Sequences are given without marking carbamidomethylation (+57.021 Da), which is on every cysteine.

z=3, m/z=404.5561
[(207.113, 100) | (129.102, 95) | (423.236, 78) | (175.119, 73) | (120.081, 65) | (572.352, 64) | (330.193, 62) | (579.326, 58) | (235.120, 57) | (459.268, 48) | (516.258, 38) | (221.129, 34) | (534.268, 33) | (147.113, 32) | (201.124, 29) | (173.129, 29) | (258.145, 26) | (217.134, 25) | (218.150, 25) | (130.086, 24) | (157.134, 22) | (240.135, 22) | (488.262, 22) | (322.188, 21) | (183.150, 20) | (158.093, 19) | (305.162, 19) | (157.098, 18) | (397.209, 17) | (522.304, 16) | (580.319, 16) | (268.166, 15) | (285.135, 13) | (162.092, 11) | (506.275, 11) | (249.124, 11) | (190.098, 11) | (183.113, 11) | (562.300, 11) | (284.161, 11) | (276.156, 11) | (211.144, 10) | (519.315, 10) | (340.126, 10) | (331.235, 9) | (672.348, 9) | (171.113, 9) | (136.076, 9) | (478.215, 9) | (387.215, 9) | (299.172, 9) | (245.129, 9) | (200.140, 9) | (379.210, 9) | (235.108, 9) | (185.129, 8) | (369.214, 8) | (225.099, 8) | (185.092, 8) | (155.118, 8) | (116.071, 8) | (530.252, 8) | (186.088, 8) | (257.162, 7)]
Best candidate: HPIGEVGVTFR (high)
Elemental formula: C55H86N16O15 | Calculated monoisotopic mass: 1210.6459 Da | Matched intensity: 43% | Cleavages seen: 7 of 10 | From protein: Ferredoxin family protein (HMPREF0397_1658, D5REM3) | Residues: 82-92 | Species: Fusobacterium nucleatum
Peak identities: 423.236 (y3) | 175.119 (y1) | 120.081 (imm F) | 330.193 (b3-18) | 579.326 (y5) | 235.120 (b2) | 516.258 (b5-18) | 534.268 (b5) | 258.145 (internal GVT) | 240.135 (internal GVT-18) | 322.188 (y2) | 158.093 (y1-17) | 305.162 (y2-17) | 397.209 (internal PIGE) | 522.304 (y4) | 268.166 (internal PIG) | 506.275 (a5) | 562.300 (y5-17) | 672.348 (b7-18) | 387.215 (b4-18)

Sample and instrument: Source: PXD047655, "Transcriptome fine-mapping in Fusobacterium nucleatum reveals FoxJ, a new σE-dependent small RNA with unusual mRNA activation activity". The sample was taken from Fusobacterium nucleatum subsp. nucleatum ATCC 23726. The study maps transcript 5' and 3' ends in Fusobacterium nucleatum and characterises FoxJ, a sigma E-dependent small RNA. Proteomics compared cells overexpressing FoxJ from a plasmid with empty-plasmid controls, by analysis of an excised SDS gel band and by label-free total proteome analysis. Cleaved with trypsin. Setup: Orbitrap Fusion, HCD.